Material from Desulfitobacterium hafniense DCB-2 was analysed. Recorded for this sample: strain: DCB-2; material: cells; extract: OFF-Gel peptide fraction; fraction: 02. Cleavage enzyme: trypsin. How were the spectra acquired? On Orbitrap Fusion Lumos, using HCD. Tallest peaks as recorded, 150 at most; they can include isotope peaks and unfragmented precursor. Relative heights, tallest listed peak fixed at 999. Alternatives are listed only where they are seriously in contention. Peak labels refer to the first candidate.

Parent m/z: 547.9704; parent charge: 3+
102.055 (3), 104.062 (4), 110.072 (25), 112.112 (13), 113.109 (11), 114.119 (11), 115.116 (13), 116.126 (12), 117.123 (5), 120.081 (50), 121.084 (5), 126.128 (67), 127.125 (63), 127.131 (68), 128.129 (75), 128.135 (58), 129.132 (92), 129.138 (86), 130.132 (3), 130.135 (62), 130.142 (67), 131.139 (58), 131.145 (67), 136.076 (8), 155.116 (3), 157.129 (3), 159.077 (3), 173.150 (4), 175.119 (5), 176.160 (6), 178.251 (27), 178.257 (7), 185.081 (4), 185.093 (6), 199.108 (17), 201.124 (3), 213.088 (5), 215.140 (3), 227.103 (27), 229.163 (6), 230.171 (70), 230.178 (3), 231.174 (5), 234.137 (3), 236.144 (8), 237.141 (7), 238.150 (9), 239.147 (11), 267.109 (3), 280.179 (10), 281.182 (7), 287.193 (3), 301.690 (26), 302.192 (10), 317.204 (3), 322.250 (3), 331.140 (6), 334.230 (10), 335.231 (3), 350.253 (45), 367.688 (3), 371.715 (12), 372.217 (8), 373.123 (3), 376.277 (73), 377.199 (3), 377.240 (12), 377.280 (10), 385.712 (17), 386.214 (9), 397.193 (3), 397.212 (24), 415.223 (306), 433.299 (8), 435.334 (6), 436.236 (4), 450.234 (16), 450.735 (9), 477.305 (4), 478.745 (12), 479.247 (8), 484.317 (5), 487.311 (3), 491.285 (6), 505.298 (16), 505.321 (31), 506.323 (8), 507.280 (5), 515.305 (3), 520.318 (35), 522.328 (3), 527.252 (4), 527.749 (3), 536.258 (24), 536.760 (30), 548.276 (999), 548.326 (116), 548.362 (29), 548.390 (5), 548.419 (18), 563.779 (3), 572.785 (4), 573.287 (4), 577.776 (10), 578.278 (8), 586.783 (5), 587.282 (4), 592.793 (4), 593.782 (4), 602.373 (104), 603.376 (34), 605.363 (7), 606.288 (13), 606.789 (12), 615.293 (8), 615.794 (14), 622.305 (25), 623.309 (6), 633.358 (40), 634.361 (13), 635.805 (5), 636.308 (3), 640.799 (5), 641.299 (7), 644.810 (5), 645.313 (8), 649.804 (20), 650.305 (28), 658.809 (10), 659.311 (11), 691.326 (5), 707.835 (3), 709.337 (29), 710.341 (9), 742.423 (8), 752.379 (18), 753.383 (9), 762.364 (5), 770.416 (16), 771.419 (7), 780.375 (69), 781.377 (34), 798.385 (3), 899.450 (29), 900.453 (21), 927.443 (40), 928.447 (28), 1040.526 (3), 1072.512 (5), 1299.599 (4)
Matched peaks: 376.277 y(1) | 505.321 y(2) | 602.373 y(3) | 301.690 y(3)^2+ | 317.204 b(1) | 507.280 b(2) | 622.305 b(3) | 709.337 b(4) | 780.375 b(5) | 927.443 b(6) | 1040.526 b(7) | 487.311 y(2)-18 | 691.326 b(4)-18 | 762.364 b(5)-18 | 752.379 a(5) | 899.450 a(6) | 102.055 immonium E | 120.081 immonium F | 230.171 cleaved tag | 126.128 reporter | 127.125 reporter | 127.131 reporter | 128.129 reporter | 128.135 reporter | 129.132 reporter | 129.138 reporter | 130.132 reporter | 130.135 reporter | 130.142 reporter | 131.139 reporter | 131.145 reporter | 121.084 immonium F 13C | 231.174 cleaved tag 13C | 302.192 y(3)^2+ 13C | 377.280 y(1) 13C | 506.323 y(2) 13C | 603.376 y(3) 13C | 623.309 b(3) 13C | 710.341 b(4) 13C | 753.383 a(5) 13C | 781.377 b(5) 13C | 900.453 a(6) 13C | 928.447 b(6) 13C
Possible peptides:
#1 [TMT6plex]-SW[Trp->Kynurenin]DSAFIPEK[TMT6plex]: 0.90
Calculated monoisotopic mass: 1640.8816 Da; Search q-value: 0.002; From protein: L-aspartate oxidase (Dhaf_0157, B8FZE2)